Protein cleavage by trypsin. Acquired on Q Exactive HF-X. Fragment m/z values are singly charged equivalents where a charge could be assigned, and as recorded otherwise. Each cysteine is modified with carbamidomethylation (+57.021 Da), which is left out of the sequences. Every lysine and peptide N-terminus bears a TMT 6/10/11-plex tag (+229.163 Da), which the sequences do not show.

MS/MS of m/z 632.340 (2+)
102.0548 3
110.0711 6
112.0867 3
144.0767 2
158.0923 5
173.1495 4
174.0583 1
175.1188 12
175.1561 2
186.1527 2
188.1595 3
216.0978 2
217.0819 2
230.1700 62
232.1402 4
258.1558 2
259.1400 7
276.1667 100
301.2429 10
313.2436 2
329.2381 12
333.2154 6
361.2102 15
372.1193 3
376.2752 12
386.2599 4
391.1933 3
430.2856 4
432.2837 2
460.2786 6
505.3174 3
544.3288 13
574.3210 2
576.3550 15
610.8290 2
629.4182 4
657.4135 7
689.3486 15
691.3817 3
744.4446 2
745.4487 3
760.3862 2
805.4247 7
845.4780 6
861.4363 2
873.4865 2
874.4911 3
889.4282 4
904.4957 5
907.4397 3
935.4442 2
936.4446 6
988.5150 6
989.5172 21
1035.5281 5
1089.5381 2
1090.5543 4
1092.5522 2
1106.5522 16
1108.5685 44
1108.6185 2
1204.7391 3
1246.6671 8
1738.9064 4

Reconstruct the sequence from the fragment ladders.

The 2+ precursor at m/z 632.340 corresponds to a neutral mass of 1262.665 Da.

Reading the y ions from the C-terminus, with water plus a proton (19.018) as the start:
y1 175.1188: +156.1010 = R
y2 276.1667: +101.0479 = T
y3 391.1933: +115.0266 = D
y? 935.4442: +544.2509 = a gap, left open
From the end of the y ladder to the whole peptide (MH+): 328.23 = V with the terminal +229.16

The b ladder begins at 1.007 (a proton) and is read from the N-terminus:
b1 329.2381: +328.2308 = V with the terminal +229.16
b2 430.2856: +101.0475 = T
b3 544.3288: +114.0432 = N
b4 657.4135: +113.0847 = L/I
b5 744.4446: +87.0311 = S
b6 873.4865: +129.0419 = E
b7 988.5150: +115.0285 = D
Taking water and the last b ion from MH+ leaves 257.15 = perhaps R + T (order unknown)

The match is VTNLSEDTR (calculated mass 1262.667 Da). The steps do not tell L from I, so the letters chosen there are not shown by the ladders.

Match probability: 99%
Interpreted peaks: y1 at 175.1188, y2 at 276.1667, y3 at 391.1933, y8 at 935.4442, b1 at 329.2381, b2 at 430.2856, b3 at 544.3288, b4 at 657.4135, b5 at 744.4446, b6 at 873.4865, b7 at 988.5150, y1-NH3 at 158.0923, y2-H2O at 258.1558, y2-NH3 at 259.1400, a1 at 301.2429, a4 at 629.4182, imm. E at 102.0548, imm. R-NH3 at 112.0867, cleaved tag at 230.1700